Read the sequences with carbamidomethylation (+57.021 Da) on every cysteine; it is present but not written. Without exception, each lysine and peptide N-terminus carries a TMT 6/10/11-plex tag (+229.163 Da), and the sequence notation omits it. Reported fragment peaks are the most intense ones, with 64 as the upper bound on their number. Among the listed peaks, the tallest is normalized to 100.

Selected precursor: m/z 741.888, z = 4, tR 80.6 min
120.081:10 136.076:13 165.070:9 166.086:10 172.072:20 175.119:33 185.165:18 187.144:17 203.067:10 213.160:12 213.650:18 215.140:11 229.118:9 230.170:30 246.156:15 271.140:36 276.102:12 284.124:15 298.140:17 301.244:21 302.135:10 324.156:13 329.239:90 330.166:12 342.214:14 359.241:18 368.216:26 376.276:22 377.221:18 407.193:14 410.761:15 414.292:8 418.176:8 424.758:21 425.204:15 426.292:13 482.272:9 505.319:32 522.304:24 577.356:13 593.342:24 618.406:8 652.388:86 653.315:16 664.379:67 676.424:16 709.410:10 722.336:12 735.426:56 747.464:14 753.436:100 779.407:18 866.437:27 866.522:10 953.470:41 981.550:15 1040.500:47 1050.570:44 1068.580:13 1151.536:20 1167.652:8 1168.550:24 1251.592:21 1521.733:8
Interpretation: VPPETIDSVIVGNVM[Oxidation]QSSSDAAYLAR 0.99
Modifications: oxidation on M15 | Monoisotopic mass: 2963.5113 Da | Explained intensity: 77% | Bonds covered: 18 of 25 | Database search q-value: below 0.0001 | Protein match: 3-ketoacyl-CoA thiolase, mitochondrial (Acaa2, Q8BWT1) | Protein's organism: Mus musculus | Precursor neutral mass: 2963.523 Da
What each peak is: 136.076 imm Y, 172.072 internal-GN, 175.119 y1, 185.165 internal-VI-28, 187.144 internal-TI-28, 203.067 internal-DS, 213.160 internal-VI, 215.140 internal-TI, 229.118 internal-ID, 230.170 tag ion, 246.156 y2, 271.140 internal-VGN, 276.102 internal-M[Oxidation]Q, 284.124 internal-DSV-18, 301.244 a1, 302.135 internal-DSV, 324.156 internal-PPE, 329.239 b1, 330.166 internal-TID, 342.214 y3-17, 359.241 y3, 418.176 internal-GNVM[Oxidation], 425.204 internal-PPET, 426.292 b2, 522.304 y4, 593.342 y5, 652.388 b4, 653.315 internal-PPETID, 664.379 y6, 735.426 b5-18, 753.436 b5, 779.407 y7, 866.437 y8, 866.522 b6, 953.470 y9, 981.550 b7, 1040.500 y10, 1050.570 b8-18, 1068.580 b8, 1151.536 y11-17, 1167.652 b9, 1251.592 y12-64, 1521.733 y15-64

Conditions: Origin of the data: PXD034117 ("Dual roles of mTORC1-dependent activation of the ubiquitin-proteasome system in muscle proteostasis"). The sample analysed here came from Mus musculus. Recorded for this sample: material: skeletal muscle. Proteins were subjected to digestion with trypsin. Mass spectrometer: Q Exactive HF.